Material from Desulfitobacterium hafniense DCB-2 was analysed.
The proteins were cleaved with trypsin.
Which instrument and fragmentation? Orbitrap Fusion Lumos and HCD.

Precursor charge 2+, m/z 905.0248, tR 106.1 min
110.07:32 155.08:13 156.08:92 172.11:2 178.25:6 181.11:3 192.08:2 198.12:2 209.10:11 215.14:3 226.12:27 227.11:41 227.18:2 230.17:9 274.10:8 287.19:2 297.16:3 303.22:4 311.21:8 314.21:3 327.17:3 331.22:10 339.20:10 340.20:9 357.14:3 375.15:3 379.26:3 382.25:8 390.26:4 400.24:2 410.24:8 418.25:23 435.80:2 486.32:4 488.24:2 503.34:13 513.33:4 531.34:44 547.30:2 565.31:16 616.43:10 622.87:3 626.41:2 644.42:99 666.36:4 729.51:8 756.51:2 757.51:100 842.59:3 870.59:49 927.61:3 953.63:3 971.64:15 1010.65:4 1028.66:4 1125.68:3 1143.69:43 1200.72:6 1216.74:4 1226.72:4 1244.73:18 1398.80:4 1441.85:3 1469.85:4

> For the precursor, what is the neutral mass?
1808.035 Da, from (m/z − 1.00728) × 2.

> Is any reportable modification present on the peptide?
Yes. On the peptide: a TMT 6/10/11-plex tag on the N-terminus.

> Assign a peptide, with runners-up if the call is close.
[+229.1629]-TSLLIITGDTPGALAH [confident]

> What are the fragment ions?
110.07 immonium H
155.08 int PG
156.08 y1
209.10 y2-H2O
215.14 int IT
226.12 int PGA
227.11 y2
227.18 int LL
230.17 intact tag
274.10 int TGD
303.22 a1
314.21 int SLL
327.17 int TPGA
331.22 b1
339.20 int PGAL
340.20 y3
375.15 int TGDT
390.26 a2
400.24 b2-H2O
410.24 int PGALA
418.25 b2
503.34 a3
513.33 b3-H2O
531.34 b3
565.31 y6
616.43 a4
626.41 b4-H2O
644.42 b4
666.36 y7
729.51 a5
757.51 b5
842.59 a6
870.59 b6
953.63 b7-H2O
971.64 b7
1010.65 b8-H2O
1028.66 b8
1125.68 b9-H2O
1143.69 b9
1216.74 a10
1226.72 b10-H2O
1244.73 b10
1398.80 b12
1441.85 a13
1469.85 b13

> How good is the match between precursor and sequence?
By calculation the m/z is 905.0196, which means an error of +5.7 ppm.

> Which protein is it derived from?
Prephenate dehydratase (pheA, B8G013), residues 200 to 215.